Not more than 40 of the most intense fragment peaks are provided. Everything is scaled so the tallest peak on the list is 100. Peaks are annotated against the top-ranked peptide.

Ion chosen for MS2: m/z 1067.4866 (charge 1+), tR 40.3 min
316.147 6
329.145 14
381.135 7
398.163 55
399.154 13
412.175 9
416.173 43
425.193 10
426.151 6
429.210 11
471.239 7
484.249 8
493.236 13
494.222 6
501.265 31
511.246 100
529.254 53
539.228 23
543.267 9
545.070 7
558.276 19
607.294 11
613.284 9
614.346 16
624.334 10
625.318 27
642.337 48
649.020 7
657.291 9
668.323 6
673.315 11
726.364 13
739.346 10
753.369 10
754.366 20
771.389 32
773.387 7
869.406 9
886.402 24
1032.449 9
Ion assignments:
* 316.147 = internal DSI
* 329.145 = b3
* 398.163 = b4-H2O
* 399.154 = b4-NH3
* 416.173 = b4
* 426.151 = y3
* 471.239 = internal ILED
* 501.265 = a5
* 511.246 = b5-H2O
* 529.254 = b5
* 539.228 = y4
* 614.346 = a6
* 624.334 = b6-H2O
* 625.318 = b6-NH3
* 642.337 = b6
* 739.346 = y6
* 753.369 = b7-H2O
* 754.366 = b7-NH3
* 771.389 = b7
* 886.402 = b8
Peptide: NVDSILEDY [confident]
Mods: none
Monoisotopic mass: 1066.4819 Da
Share of listed intensity explained: 74%
Bond coverage: 6 of 8
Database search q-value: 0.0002
From protein: Mortality factor 4-like protein 1 (MORF4L1, Q9UBU8)
Location: 228-236
Species: Homo sapiens

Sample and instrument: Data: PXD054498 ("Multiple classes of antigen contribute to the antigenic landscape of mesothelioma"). The sample material stems from Homo sapiens. The peptides were not produced by a protease digestion step. Spectra from Bruker Daltonics timsTOF series.